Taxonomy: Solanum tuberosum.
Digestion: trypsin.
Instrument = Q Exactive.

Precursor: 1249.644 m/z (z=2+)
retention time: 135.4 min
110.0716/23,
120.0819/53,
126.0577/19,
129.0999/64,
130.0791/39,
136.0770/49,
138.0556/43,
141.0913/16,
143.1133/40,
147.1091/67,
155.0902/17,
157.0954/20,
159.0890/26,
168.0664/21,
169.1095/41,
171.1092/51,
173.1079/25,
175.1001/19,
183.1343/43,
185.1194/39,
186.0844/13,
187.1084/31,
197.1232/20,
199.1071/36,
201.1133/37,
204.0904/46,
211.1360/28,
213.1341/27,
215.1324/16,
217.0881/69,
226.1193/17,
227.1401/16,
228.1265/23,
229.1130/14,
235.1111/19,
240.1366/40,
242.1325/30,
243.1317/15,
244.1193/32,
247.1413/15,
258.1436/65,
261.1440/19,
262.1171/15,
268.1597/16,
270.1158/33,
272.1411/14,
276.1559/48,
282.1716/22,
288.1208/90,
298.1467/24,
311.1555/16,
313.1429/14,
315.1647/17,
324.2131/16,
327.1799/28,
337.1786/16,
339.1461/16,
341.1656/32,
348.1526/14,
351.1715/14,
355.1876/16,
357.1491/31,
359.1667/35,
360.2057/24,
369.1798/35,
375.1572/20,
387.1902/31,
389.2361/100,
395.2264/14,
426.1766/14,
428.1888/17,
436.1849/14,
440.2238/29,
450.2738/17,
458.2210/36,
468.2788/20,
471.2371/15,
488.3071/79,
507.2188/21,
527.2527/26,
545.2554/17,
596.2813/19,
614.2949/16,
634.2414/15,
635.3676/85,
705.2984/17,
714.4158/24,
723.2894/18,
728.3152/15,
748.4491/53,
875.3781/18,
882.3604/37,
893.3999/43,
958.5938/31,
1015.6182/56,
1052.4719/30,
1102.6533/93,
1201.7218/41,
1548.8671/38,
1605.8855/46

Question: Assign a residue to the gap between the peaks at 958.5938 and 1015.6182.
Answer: Difference 57.0244, in line with glycine (G) (residue mass 57.0215).

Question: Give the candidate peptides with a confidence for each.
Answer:
1. AVSEASSNFGPSYVSGPILFVLEK, probability 0.99

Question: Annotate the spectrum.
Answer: y2 +EK at 276.1559, y3 +L at 389.2361, y4 +V at 488.3071, y5 +F at 635.3676, y6 +L at 748.4491, y8 +PI at 958.5938, y9 +G at 1015.6182, y10 +S at 1102.6533, y11 +V at 1201.7218, y14 +PSY at 1548.8671, y15 +G at 1605.8855, b3 +AVS at 258.1436, b4 +E at 387.1902, b5 +A at 458.2210, b6 +S at 545.2554, b9 +SNF at 893.3999, b3-H2O at 240.1366, b4-H2O at 369.1798, b6-H2O at 527.2527, b8-H2O at 728.3152, b9-H2O at 875.3781, internal SEA at 288.1208, internal PSY at 348.1526, internal SSNF at 436.1849, imm. F at 120.0819, imm. Y at 136.0770

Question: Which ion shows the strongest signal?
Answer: The ion observed at m/z 389.2361 is y3. It represents the last 3 residues (LEK), charge 1+.